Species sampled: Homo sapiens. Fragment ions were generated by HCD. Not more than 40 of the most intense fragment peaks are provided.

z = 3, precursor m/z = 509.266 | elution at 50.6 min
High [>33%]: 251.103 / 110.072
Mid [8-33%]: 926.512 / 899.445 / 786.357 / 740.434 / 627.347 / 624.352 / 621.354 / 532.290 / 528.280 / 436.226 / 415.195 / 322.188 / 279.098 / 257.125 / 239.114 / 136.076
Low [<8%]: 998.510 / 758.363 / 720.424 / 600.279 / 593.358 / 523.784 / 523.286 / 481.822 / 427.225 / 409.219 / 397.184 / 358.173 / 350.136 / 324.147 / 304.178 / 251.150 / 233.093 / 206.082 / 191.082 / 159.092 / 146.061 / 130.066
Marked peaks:
mz,ion
257.125,y2 +HT
358.173,y3 +T
415.195,y4 +G
528.280,y5 +L
627.347,y6 +V
740.434,y7 +L
926.512,y8 +W
532.290,y9(2+) +H
624.352,y11(2+) +AL
279.098,b2 +DY
350.136,b3 +A
600.279,b5 +LH
786.357,b6 +W
899.445,b7 +L
998.510,b8 +V
239.114,y2-H2O
397.184,y4-H2O
523.286,y9-H2O(2+)
251.103,a2
758.363,a6
251.150,LH internal
322.188,ALH internal
324.147,HW internal
409.219,LGTH internal
110.072,immonium H
136.076,immonium Y
159.092,immonium W
523.784,y9-H2O(2+) isotope
Possible peptides:
- DYALHWLVLGTHT - secure
Modifications: none
Intensity explained: 87%
Backbone bonds with an ion: 10 of 12
Organism: Homo sapiens